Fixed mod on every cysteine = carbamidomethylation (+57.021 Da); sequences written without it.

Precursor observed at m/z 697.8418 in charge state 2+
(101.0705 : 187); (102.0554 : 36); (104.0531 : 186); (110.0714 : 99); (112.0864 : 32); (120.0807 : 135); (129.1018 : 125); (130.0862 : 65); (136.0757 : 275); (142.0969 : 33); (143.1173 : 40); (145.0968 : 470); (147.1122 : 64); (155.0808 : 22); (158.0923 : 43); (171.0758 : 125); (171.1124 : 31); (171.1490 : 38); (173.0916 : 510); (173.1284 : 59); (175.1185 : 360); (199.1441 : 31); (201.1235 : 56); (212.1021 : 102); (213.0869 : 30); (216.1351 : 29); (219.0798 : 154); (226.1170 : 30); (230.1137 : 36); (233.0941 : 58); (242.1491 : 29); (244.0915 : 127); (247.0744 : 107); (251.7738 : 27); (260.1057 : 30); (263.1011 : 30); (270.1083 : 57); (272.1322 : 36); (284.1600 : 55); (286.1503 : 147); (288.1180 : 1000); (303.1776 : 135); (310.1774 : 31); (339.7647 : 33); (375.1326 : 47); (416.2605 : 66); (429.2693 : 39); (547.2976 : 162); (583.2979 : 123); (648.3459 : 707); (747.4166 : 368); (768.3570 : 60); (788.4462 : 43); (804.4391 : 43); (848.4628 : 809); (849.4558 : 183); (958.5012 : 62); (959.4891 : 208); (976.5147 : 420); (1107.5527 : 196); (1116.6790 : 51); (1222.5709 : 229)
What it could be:
- TADMQTVTMIQR, probability 99%
Theoretical neutral mass: 1393.6694 Da | Share of listed intensity explained: 75% | Bonds covered: 10 of 11 | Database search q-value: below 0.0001 | Protein match: Dentilisin complex subunit PrcA (HMPREF9195_01548, A0AA87NR84) | Position in protein: 115-126 | Order not fixed by the main ion series: T1-A2
Annotation:
175.1185 → y1+
303.1776 → y2+
416.2605 → y3+
547.2976 → y4+
648.3459 → y5+
747.4166 → y6+
848.4628 → y7+
976.5147 → y8+
1107.5527 → y9+
173.0916 → b2+
288.1180 → b3+
158.0923 → y1-NH3+
286.1503 → y2-NH3+
958.5012 → y8-H2O+
959.4891 → y8-NH3+
155.0808 → b2-H2O+
270.1083 → b3-H2O+
145.0968 → a2+
173.1284 → int TV-CO
201.1235 → int TV
212.1021 → int QT-H2O
219.0798 → int DM-CO
230.1137 → int QT
233.0941 → int TM
242.1491 → int IQ
247.0744 → int DM
260.1057 → int MQ
375.1326 → int DMQ
101.0705 → imm(Q)
104.0531 → imm(M)
112.0864 → imm(R-NH3)

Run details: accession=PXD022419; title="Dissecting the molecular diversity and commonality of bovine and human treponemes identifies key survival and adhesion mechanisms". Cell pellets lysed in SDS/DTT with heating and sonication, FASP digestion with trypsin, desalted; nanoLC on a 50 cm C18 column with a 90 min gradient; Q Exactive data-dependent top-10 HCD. Sample conditions: material: cell pellet. The proteins underwent trypsin digestion. Mass spectrometer: Q Exactive.